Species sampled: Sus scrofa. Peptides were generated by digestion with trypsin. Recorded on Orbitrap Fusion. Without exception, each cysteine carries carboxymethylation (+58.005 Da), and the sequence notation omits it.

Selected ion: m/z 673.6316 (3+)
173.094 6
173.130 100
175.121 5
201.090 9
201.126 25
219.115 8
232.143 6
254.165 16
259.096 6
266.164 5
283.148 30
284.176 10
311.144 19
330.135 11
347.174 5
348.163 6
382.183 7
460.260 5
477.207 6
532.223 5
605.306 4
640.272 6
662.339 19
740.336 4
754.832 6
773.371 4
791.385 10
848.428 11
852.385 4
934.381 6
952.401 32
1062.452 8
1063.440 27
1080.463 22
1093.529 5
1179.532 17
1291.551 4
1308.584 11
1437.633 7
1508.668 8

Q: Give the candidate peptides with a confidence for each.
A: TVYFAEEVQCEGSSFHK - 0.99

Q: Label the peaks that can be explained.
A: {"173.130": "a2", "952.401": "y8", "283.148": "int. YF-CO", "1063.440": "y9-NH3", "201.126": "b2", "1080.463": "y9", "311.144": "int. YF", "662.339": "y6", "1179.532": "y10", "1308.584": "y11", "330.135": "int. AEE", "791.385": "y7", "284.176": "y2", "201.090": "int. AE", "1508.668": "y13", "1062.452": "y9-H2O", "219.115": "int. FA", "382.183": "int. YFA", "1437.633": "y12", "477.207": "int. FAEE", "934.381": "y8-H2O", "348.163": "int. FAE", "754.832": "y13(2+)", "259.096": "int. EE", "173.094": "int. AE-CO", "266.164": "y2-H2O", "532.223": "y9-NH3(2+)", "773.371": "y7-H2O", "1291.551": "y11-NH3"}

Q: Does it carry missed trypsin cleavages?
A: None present.

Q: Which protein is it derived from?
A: Cysteine and glycine-rich protein 1 (CSRP1, A0A8D0PXJ1), residues 170 to 186 (other genes whose proteins hold it: 8).

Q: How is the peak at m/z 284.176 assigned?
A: The ion y2 accounts for m/z 284.176: the last 2 residues (HK), charge 1+.